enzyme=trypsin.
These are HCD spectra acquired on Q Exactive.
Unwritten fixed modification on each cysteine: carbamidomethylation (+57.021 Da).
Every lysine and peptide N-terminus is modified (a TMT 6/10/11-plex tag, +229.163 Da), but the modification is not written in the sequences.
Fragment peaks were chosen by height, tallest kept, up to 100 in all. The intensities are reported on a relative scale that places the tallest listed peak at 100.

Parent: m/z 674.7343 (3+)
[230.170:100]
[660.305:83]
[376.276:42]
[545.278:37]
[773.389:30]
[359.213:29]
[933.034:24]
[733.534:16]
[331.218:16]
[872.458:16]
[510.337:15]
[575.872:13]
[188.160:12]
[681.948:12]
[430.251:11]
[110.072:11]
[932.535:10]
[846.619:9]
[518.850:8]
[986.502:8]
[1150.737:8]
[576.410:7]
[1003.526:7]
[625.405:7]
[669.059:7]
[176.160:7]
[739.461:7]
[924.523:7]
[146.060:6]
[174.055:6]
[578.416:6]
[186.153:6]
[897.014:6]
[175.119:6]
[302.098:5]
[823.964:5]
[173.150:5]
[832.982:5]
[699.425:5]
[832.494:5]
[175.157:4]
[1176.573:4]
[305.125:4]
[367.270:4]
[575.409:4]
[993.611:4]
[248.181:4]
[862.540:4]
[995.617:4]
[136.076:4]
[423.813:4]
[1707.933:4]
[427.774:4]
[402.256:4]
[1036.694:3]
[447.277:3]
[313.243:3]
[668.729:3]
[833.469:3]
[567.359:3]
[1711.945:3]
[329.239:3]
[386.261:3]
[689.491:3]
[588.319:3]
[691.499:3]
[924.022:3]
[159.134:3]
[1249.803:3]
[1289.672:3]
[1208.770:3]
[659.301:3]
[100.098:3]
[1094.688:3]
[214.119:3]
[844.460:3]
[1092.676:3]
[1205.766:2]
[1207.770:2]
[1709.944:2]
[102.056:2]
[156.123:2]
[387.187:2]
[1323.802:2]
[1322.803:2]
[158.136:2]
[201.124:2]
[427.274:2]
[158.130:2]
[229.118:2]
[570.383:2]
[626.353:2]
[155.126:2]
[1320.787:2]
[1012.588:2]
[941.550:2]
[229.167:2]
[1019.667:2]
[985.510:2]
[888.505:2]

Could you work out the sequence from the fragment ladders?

The precursor ion at m/z 674.7343 carries charge 3+, so its neutral mass is 2021.181 Da.

Beginning at water plus a proton (19.018), read the y ions from the C-terminus:
y1 376.276: +357.258 = K(+229.16)
y2 733.534: +357.258 = K(+229.16)
y3 846.619: +113.085 = L/I
y4 1036.694: +190.075 = W(+3.99)
y5 1150.737: +114.043 = N
y6 1249.803: +99.066 = V
Whole peptide (MH+) minus the last y ion: 772.39 = residues not identified by this step

b ladder (N-terminus first), start = proton (1.007):
b1 359.213: +358.206 = E with the terminal +229.16
b2 430.251: +71.038 = A
b3 545.278: +115.027 = D
b4 660.305: +115.027 = D
b5 773.389: +113.084 = L/I
b6 872.458: +99.069 = V
b7 986.502: +114.044 = N
b8 1176.573: +190.071 = W(+3.99)
From: last b ion; to: whole peptide (MH+ - H2O); difference: 827.60 = residues not identified by this step

It matches EADDIVNW(kyn)LKK, which is 2021.177 Da by calculation. Note that the steps do not separate L from I.

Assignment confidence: 90%
Fragment annotation:
E immonium: 102.056
internal-DI-CO: 201.124
internal-VN: 214.119
internal-DI: 229.118
intact tag: 230.170
internal-ADD: 302.098
internal-NW(kyn): 305.125
a1: 331.218
b1: 359.213
y2^2: 367.270
y1: 376.276
a2: 402.256
y3^2: 423.813
b2: 430.251
y4-NH3^2: 510.337
y4^2: 518.850
b3: 545.278
y5-NH3^2: 567.359
y5^2: 575.872
y6^2: 625.405
b4: 660.305
precursor-H2O^3: 668.729
precursor-NH3^3: 669.059
y7^2: 681.948
y2: 733.534
y8^2: 739.461
b5: 773.389
b10^2: 823.964
y10^2: 832.494
a6: 844.460
y3: 846.619
b6: 872.458
b7: 986.502
y4-NH3: 1019.667
y4: 1036.694
y5: 1150.737
b8: 1176.573
y6: 1249.803